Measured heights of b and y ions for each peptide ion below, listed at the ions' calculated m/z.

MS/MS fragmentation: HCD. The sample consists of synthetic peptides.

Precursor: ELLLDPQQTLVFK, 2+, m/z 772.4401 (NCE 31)
mz:147.113 ab:90 <y(1)>
mz:243.134 ab:569 <b(2)>
mz:294.181 ab:120 <y(2)>
mz:356.218 ab:360 <b(3)>
mz:393.250 ab:60 <y(3)>
mz:469.302 ab:20 <b(4)>
mz:480.779 ab:220 <y(8)++>
mz:506.334 ab:50 <y(4)>
mz:538.293 ab:40 <y(9)++>
mz:584.329 ab:60 <b(5)>
mz:607.381 ab:60 <y(5)>
mz:651.377 ab:20 <y(11)++>
mz:735.440 ab:60 <y(6)>
mz:863.499 ab:50 <y(7)>
mz:960.551 ab:999 <y(8)>
mz:1038.547 ab:30 <b(9)>
mz:1075.578 ab:589 <y(9)>
mz:1188.662 ab:250 <y(10)>
mz:1301.746 ab:100 <y(11)>

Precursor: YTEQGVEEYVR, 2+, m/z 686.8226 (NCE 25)
mz:265.118 ab:320 <b(2)>
mz:394.161 ab:100 <b(3)>
mz:437.251 ab:190 <y(3)>
mz:490.246 ab:90 <y(8)++>
mz:522.219 ab:140 <b(4)>
mz:554.767 ab:130 <y(9)++>
mz:566.293 ab:190 <y(4)>
mz:579.241 ab:70 <b(5)>
mz:605.291 ab:90 <y(10)++>
mz:678.309 ab:350 <b(6)>
mz:695.336 ab:679 <y(5)>
mz:794.404 ab:190 <y(6)>
mz:851.426 ab:999 <y(7)>
mz:979.484 ab:500 <y(8)>
mz:1108.527 ab:519 <y(9)>
mz:1209.575 ab:140 <y(10)>

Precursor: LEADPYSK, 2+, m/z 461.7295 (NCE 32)
mz:147.113 ab:40 <y(1)>
mz:234.145 ab:230 <y(2)>
mz:243.134 ab:280 <b(2)>
mz:397.208 ab:80 <y(3)>
mz:429.198 ab:20 <b(4)>
mz:494.261 ab:999 <y(4)>
mz:609.288 ab:80 <y(5)>
mz:680.325 ab:430 <y(6)>
mz:809.368 ab:300 <y(7)>

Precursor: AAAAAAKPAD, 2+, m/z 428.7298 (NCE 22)
mz:134.045 ab:210 <y(1)>
mz:143.081 ab:759 <b(2)>
mz:214.119 ab:699 <b(3)>
mz:285.156 ab:420 <b(4)>
mz:286.656 ab:50 <y(6)++>
mz:302.135 ab:280 <y(3)>
mz:322.174 ab:110 <y(7)++>
mz:356.193 ab:200 <b(5)>
mz:357.693 ab:290 <y(8)++>
mz:362.211 ab:30 <b(9)++>
mz:393.211 ab:40 <y(9)++>
mz:427.230 ab:60 <b(6)>
mz:430.230 ab:180 <y(4)>
mz:501.267 ab:509 <y(5)>
mz:572.304 ab:999 <y(6)>
mz:643.341 ab:659 <y(7)>
mz:714.378 ab:509 <y(8)>
mz:723.415 ab:90 <b(9)>
mz:785.415 ab:40 <y(9)>

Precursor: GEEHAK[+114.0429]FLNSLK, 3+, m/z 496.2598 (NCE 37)
mz:147.113 ab:749 <y(1)>
mz:187.071 ab:460 <b(2)>
mz:260.197 ab:400 <y(2)>
mz:316.114 ab:30 <b(3)>
mz:347.229 ab:569 <y(3)>
mz:361.216 ab:20 <y(6)++>
mz:383.678 ab:30 <b(6)++>
mz:453.173 ab:360 <b(4)>
mz:461.272 ab:999 <y(4)>
mz:513.754 ab:20 <b(8)++>
mz:524.210 ab:549 <b(5)>
mz:574.356 ab:809 <y(5)>
mz:586.333 ab:160 <y(9)++>
mz:650.854 ab:50 <y(10)++>
mz:721.424 ab:699 <y(6)>
mz:766.348 ab:110 <b(6)>
mz:913.416 ab:60 <b(7)>
mz:963.562 ab:80 <y(7)>
mz:1026.500 ab:20 <b(8)>
mz:1034.599 ab:160 <y(8)>

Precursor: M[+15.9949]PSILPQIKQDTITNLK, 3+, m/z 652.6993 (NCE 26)
mz:147.113 ab:90 <y(1)>
mz:245.095 ab:240 <b(2)>
mz:260.197 ab:40 <y(2)>
mz:332.127 ab:40 <b(3)>
mz:374.240 ab:20 <y(3)>
mz:445.212 ab:50 <b(4)>
mz:466.756 ab:20 <y(8)++>
mz:475.287 ab:60 <y(4)>
mz:530.803 ab:100 <y(9)++>
mz:558.296 ab:120 <b(5)>
mz:576.826 ab:20 <b(10)++>
mz:587.346 ab:40 <y(10)++>
mz:588.372 ab:20 <y(5)>
mz:634.339 ab:30 <b(11)++>
mz:651.375 ab:30 <y(11)++>
mz:689.419 ab:70 <y(6)>
mz:699.901 ab:999 <y(12)++>
mz:756.443 ab:430 <y(13)++>
mz:783.407 ab:80 <b(7)>
mz:804.446 ab:100 <y(7)>
mz:812.985 ab:200 <y(14)++>
mz:848.951 ab:10 <b(15)++>
mz:856.501 ab:490 <y(15)++>
mz:896.491 ab:100 <b(8)>
mz:905.028 ab:330 <y(16)++>
mz:932.505 ab:170 <y(8)>
mz:1024.586 ab:10 <b(9)>
mz:1060.600 ab:80 <y(9)>
mz:1173.684 ab:20 <y(10)>
mz:1398.795 ab:40 <y(12)>

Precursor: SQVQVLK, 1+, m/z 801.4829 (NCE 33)
mz:147.113 ab:100 <y(1)>
mz:216.098 ab:999 <b(2)>
mz:260.197 ab:160 <y(2)>
mz:315.166 ab:579 <b(3)>
mz:359.265 ab:230 <y(3)>
mz:443.225 ab:649 <b(4)>
mz:487.324 ab:180 <y(4)>
mz:542.293 ab:390 <b(5)>
mz:586.392 ab:170 <y(5)>
mz:655.377 ab:50 <b(6)>
mz:714.451 ab:10 <y(6)>

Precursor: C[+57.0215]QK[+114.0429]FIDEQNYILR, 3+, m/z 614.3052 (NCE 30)
mz:175.119 ab:440 <y(1)>
mz:288.203 ab:529 <y(2)>
mz:289.096 ab:150 <b(2)>
mz:401.287 ab:679 <y(3)>
mz:453.711 ab:130 <b(6)++>
mz:518.232 ab:80 <b(7)++>
mz:531.234 ab:290 <b(3)>
mz:564.350 ab:759 <y(4)>
mz:639.283 ab:70 <b(9)++>
mz:678.303 ab:280 <b(4)>
mz:678.393 ab:999 <y(5)>
mz:776.910 ab:60 <y(11)++>
mz:791.387 ab:300 <b(5)>
mz:806.452 ab:480 <y(6)>
mz:906.414 ab:250 <b(6)>
mz:935.495 ab:350 <y(7)>
mz:1035.456 ab:110 <b(7)>
mz:1050.521 ab:430 <y(8)>